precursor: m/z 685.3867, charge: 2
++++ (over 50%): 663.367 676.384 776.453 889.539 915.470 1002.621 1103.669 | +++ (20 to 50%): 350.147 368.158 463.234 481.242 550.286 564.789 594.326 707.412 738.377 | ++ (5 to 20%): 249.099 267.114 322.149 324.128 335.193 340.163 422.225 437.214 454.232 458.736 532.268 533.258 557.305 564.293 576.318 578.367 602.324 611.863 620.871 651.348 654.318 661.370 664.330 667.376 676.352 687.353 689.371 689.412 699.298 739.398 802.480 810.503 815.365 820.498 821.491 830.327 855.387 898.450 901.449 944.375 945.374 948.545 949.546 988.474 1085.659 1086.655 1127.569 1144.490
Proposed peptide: (ac)-SHTILLLQSTSK (prob. 99%)
Formula: C60H104N16O20
Calculated monoisotopic mass: 1368.7613 Da
Precursor mass error: -1.8 ppm
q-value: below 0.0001
Precursor neutral mass: 1368.759 Da
Order taken from the database: T10-K12
Interpreted peaks: y3 +TSK = 335.19; y4 +S = 422.23; y5 +Q = 550.29; y6 +L = 663.37; y7 +L = 776.45; y8 +L = 889.54; y9 +I = 1002.62; y10 +T = 1103.67; y11^2 +H = 620.87; b3 +(ac)-SHT = 368.16; b4 +I = 481.24; b5 +L = 594.33; b6 +L = 707.41; b7 +L = 820.50; b8 +Q = 948.55; y5-18 = 532.27; y5-17 = 533.26; y10-18 = 1085.66; y11-18^2 = 611.86; b2-18 = 249.10; b3-18 = 350.15; b4-18 = 463.23; b5-18 = 576.32; b7-18 = 802.48; a3 = 340.16; parent-18^2 = 676.38

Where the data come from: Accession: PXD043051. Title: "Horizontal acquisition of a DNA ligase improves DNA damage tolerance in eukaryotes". The sample comes from Adineta vaga. Conditions of this sample: material: whole animal soluble protein extract. Digestion of the proteins employed trypsin. What were the spectra measured on? timsTOF Pro.